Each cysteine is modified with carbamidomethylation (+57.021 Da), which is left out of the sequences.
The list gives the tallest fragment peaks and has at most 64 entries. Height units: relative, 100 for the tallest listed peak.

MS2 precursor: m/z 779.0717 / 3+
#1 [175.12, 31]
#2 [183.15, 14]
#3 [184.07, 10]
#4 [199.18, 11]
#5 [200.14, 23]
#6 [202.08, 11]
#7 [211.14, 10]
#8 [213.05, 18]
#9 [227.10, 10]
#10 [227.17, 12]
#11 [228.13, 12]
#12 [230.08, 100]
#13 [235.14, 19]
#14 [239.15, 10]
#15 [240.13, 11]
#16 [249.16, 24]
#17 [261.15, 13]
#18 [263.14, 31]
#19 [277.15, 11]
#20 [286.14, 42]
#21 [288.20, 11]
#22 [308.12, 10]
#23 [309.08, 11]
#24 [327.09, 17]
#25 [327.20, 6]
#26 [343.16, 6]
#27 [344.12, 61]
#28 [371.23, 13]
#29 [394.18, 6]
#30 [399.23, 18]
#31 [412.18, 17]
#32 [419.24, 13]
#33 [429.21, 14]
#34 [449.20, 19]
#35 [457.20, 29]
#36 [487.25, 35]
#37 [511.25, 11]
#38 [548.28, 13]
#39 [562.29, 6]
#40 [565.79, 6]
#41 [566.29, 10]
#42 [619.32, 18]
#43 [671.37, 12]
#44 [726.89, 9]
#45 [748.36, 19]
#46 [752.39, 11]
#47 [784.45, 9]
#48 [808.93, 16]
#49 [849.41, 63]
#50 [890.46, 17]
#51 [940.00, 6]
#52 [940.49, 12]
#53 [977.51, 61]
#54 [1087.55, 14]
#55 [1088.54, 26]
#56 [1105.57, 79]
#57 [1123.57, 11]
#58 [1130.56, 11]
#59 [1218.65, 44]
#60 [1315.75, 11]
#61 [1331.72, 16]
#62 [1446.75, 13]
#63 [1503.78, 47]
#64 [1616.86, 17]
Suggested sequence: NDNIVYIGDLIQKTEAEMLR
Estimated confidence: near certain, 99%
Modifications: none; Formula: C101H167N27O34S; Mass error: +1.9 ppm; Matched intensity: 80%; Cleavages seen: 17 of 19; Stretches of unproven order: N1-D2, A16-E17
Matched peaks:
#1 [175.12, 31] "y1"
#2 [183.15, 14] "unassigned"
#3 [184.07, 10] "unassigned"
#4 [199.18, 11] "internal-LI-CO"
#5 [200.14, 23] "internal-NI-CO"
#6 [202.08, 11] "a2"
#7 [211.14, 10] "unassigned"
#8 [213.05, 18] "b2-NH3"
#9 [227.10, 10] "unassigned"
#10 [227.17, 12] "internal-LI"
#11 [228.13, 12] "internal-NI"
#12 [230.08, 100] "b2"
#13 [235.14, 19] "internal-VY-CO"
#14 [239.15, 10] "unassigned"
#15 [240.13, 11] "unassigned"
#16 [249.16, 24] "internal-YI-CO"
#17 [261.15, 13] "unassigned"
#18 [263.14, 31] "internal-VY"
#19 [277.15, 11] "internal-YI"
#20 [286.14, 42] "internal-IGD"
#21 [288.20, 11] "y2"
#22 [308.12, 10] "unassigned"
#23 [309.08, 11] "unassigned"
#24 [327.09, 17] "b3-NH3"
#25 [327.20, 6] "internal-NIV"
#26 [343.16, 6] "internal-DNI"
#27 [344.12, 61] "b3"
#28 [371.23, 13] "unassigned"
#29 [394.18, 6] "unassigned"
#30 [399.23, 18] "internal-IGDL"
#31 [412.18, 17] "unassigned"
#32 [419.24, 13] "y3"
#33 [429.21, 14] "a4"
#34 [449.20, 19] "internal-YIGD"
#35 [457.20, 29] "b4"
#36 [487.25, 35] "internal-QKTE"
#37 [511.25, 11] "unassigned"
#38 [548.28, 13] "unassigned"
#39 [562.29, 6] "unassigned"
#40 [565.79, 6] "unassigned"
#41 [566.29, 10] "unassigned"
#42 [619.32, 18] "y5"
#43 [671.37, 12] "unassigned"
#44 [726.89, 9] "unassigned"
#45 [748.36, 19] "y6"
#46 [752.39, 11] "y13^2"
#47 [784.45, 9] "unassigned"
#48 [808.93, 16] "y14^2"
#49 [849.41, 63] "y7"
#50 [890.46, 17] "y15^2"
#51 [940.00, 6] "y16^2"
#52 [940.49, 12] "unassigned"
#53 [977.51, 61] "y8"
#54 [1087.55, 14] "y9-H2O"
#55 [1088.54, 26] "y9-NH3"
#56 [1105.57, 79] "y9"
#57 [1123.57, 11] "unassigned"
#58 [1130.56, 11] "unassigned"
#59 [1218.65, 44] "y10"
#60 [1315.75, 11] "unassigned"
#61 [1331.72, 16] "y11"
#62 [1446.75, 13] "y12"
#63 [1503.78, 47] "y13"
#64 [1616.86, 17] "y14"

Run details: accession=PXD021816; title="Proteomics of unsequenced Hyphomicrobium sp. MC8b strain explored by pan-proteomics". Organism: Hyphomicrobium sp. MC8b. Sample details: strain: MC8b; material: cells; medium: mineral minimal medium; time: exponential phase; genome: PRJEB40967. Proteins were subjected to digestion with trypsin. The instrument used was Q Exactive HF.